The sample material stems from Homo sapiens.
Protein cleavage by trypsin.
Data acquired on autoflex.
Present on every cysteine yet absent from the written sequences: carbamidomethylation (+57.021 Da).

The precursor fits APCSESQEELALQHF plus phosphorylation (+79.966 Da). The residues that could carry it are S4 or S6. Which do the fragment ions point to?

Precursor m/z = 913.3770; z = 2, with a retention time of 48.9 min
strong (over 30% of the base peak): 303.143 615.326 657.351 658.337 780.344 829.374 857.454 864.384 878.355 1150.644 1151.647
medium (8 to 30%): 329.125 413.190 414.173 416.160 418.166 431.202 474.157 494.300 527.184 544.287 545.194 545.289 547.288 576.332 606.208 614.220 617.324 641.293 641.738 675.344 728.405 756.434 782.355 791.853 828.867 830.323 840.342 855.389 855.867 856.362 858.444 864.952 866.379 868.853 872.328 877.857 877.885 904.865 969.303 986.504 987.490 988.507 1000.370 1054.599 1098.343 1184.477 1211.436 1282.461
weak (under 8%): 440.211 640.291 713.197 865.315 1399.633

The location is S6: APCSES(ph)QEELALQHF. Compatible with b4 at 416.160 and b5 at 545.194: S6. Not compatible: S4.

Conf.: very strong, 98%
Assigned peaks: 864.384: p-H3PO4++; 303.143: y2; 615.326: y5; 829.374: y14-H3PO4++ M+1; 857.454: y7; 780.344: y13-H3PO4++; 878.355: y14++ M+1; 728.405: y6; 969.303: b8; 414.173: y3-NH3; 986.504: y8; 877.857: y14++; 431.202: y3; 544.287: y4; 828.867: y14-H3PO4++; 1000.370: b9-H3PO4; 614.220: b6-H3PO4; 329.125: b3; 1098.343: b9; 1282.461: b11; 1211.436: b10; 545.194: b5; 904.865: p-NH3++; 413.190: y3-H2O; 868.853: y14-H2O++; 527.184: b5-H2O; 1184.477: b11-H3PO4; 416.160: b4; 1399.633: y12-H3PO4